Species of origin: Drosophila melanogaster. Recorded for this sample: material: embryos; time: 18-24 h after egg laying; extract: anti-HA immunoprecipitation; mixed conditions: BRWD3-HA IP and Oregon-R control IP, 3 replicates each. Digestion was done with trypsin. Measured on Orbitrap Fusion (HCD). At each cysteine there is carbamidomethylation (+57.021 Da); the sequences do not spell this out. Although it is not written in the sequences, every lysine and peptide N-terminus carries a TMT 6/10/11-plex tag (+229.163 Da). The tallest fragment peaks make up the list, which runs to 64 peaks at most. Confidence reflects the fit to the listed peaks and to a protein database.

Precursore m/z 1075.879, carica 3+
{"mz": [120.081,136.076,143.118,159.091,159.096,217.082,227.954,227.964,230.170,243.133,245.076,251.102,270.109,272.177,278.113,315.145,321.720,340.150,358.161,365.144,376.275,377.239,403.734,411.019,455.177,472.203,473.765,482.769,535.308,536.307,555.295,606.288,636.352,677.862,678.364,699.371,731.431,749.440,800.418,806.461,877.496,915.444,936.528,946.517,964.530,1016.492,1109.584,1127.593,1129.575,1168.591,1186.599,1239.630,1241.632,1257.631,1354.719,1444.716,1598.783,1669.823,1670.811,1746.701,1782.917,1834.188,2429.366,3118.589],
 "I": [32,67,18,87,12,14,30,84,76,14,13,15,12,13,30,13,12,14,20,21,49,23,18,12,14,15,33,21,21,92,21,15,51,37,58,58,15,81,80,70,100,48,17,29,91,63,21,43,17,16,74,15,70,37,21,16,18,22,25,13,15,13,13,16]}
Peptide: FGTTLGASYNLEDALWAGLTDTYCK
Probability correct: 99%
PTMs: only the fixed ones | Formula: C140[13C]8H223N31[15N]2O45S | Matched intensity: 76% | Bonds covered: 22 of 24 | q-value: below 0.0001 | Species: Drosophila melanogaster | Observed mass: 3224.615 Da | Residues whose order the peaks leave open: G2-T3, E12-D13
Peak annotations: imm. F at 120.08; imm. Y at 136.08; imm. W at 159.09; int TD at 217.08; intact tag at 230.17; int LE at 243.13; int ED at 245.08; int SY at 251.10; int YN at 278.11; int WAG at 315.15; int LED-H2O at 340.15; int LED at 358.16; int SYN at 365.14; y1 at 376.28; b1 at 377.24; int NLED at 472.20; b3 at 535.31; y2 at 536.31; b4 at 636.35; y3 at 699.37; b5-H2O at 731.43; b5 at 749.44; y4 at 800.42; b6 at 806.46; b7 at 877.50; y5 at 915.44; b8-H2O at 946.52; b8 at 964.53; y6 at 1016.49; b9-H2O at 1109.58; b9 at 1127.59; y7 at 1129.58; y8-H2O at 1168.59; y8 at 1186.60; y9-H2O at 1239.63; b10 at 1241.63; y9 at 1257.63; b11 at 1354.72; b13 at 1598.78; b14 at 1669.82; b15 at 1782.92